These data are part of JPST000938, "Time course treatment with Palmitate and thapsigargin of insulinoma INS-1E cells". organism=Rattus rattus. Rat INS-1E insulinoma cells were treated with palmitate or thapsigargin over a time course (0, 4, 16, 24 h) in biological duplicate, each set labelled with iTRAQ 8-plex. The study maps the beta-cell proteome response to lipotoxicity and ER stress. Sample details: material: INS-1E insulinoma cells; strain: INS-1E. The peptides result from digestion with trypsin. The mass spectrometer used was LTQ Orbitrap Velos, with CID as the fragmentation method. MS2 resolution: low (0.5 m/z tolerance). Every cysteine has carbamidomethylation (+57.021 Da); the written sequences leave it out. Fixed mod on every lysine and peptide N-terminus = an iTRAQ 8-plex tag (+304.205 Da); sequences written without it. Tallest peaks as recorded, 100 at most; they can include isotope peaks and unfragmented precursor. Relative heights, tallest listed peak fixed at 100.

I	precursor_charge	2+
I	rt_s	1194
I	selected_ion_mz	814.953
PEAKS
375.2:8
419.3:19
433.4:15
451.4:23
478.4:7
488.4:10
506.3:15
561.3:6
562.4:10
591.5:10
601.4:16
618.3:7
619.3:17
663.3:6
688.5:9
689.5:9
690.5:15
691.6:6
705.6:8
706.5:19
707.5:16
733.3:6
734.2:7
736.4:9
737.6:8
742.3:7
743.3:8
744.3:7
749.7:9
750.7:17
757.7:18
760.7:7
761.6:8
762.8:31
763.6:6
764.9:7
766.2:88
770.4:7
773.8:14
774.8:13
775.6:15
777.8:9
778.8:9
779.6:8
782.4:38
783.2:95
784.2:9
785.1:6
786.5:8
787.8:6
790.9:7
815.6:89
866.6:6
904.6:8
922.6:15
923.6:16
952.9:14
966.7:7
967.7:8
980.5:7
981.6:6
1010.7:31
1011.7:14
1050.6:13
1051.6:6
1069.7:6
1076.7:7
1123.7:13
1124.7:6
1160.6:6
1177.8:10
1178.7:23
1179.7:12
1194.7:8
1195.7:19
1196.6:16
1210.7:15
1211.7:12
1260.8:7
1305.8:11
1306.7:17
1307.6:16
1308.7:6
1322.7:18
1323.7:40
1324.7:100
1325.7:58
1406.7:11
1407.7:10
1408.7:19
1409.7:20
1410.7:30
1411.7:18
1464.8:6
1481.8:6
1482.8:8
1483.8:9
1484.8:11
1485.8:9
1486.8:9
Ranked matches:
#1 NSLSSEQQK	almost certain, 99%
Mods: only the fixed ones
Molecular formula: C54[13C]14H117N19[15N]2O24
Calculated mass: 1627.8991 Da
Bonds covered: 7 of 8
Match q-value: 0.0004
Source protein: Lysophospholipid acyltransferase 5 (Lpcat3, Q5FVN0)
Residues: 167-175
Measured neutral mass: 1627.891 Da
Explained peaks:
y6: 1010.7
b8: 1178.7
y1: 451.4
b4: 706.5
b1: 419.3
b3: 619.3
y5: 923.6
y3: 707.5
b3-H2O: 601.4
y1-H2O: 433.4
b6: 922.6
y8: 1210.7
b2: 506.3
y6 isotope: 1011.7
b7: 1050.6
y7: 1123.7
y8 isotope: 1211.7
b8 isotope: 1179.7
y2-NH3 or y7²⁺: 562.4
a3: 591.5
b2-H2O: 488.4
b4-H2O: 688.5
b6-H2O: 904.6
a2: 478.4
b7 isotope: 1051.6
y7 isotope: 1124.7
b8-H2O: 1160.6
y2-H2O: 561.3